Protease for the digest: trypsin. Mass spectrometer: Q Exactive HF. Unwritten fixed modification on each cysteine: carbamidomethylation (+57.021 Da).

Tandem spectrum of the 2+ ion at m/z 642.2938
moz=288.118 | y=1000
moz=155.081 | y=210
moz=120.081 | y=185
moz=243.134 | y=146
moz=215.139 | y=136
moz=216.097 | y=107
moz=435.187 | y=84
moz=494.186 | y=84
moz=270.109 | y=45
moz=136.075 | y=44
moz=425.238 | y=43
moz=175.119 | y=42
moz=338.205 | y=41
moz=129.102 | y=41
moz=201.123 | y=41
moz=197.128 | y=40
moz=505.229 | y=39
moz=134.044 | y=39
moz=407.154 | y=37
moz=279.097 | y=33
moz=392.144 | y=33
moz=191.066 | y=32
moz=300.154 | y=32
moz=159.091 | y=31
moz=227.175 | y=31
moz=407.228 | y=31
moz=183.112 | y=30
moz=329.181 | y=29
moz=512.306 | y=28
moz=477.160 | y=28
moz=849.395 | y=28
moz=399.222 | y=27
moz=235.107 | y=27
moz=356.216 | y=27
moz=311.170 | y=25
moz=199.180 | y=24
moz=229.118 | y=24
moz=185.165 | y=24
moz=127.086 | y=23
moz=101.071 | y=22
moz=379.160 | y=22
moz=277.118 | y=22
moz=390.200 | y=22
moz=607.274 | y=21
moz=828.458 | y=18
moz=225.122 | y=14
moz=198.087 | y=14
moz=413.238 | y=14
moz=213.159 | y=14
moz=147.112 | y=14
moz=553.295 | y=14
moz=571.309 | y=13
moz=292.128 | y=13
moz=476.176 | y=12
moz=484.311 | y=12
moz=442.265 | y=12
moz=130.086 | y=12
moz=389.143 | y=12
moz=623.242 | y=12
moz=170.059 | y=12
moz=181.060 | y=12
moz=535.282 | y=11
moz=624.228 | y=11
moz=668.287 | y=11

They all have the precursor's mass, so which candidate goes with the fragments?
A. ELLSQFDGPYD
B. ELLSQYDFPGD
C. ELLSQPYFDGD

B (ELLSQYDFPGD).

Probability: 0.99
Labelled peaks: 134.04 = y1 +D | 191.07 = y2 +G | 288.12 = y3 +P | 435.19 = y4 +F | 243.13 = b2 +EL | 356.22 = b3 +L | 571.31 = b5 +SQ | 849.40 = b7 +YD | 270.11 = y3-H2O | 225.12 = b2-H2O | 338.21 = b3-H2O | 425.24 = b4-H2O | 553.30 = b5-H2O | 215.14 = a2 | 127.09 = internal PG-CO | 155.08 = internal PG | 183.11 = internal LS-H2O | 198.09 = internal SQ-H2O | 199.18 = internal LL-CO | 201.12 = internal LS | 216.10 = internal SQ | 227.18 = internal LL | 279.10 = internal YD | 292.13 = internal QY | 311.17 = internal LSQ-H2O | 329.18 = internal LSQ | 379.16 = internal SQY | 407.15 = internal QYD | 442.27 = internal LLSQ | 494.19 = internal SQYD | 101.07 = imm(Q) | 120.08 = imm(F) | 136.08 = imm(Y)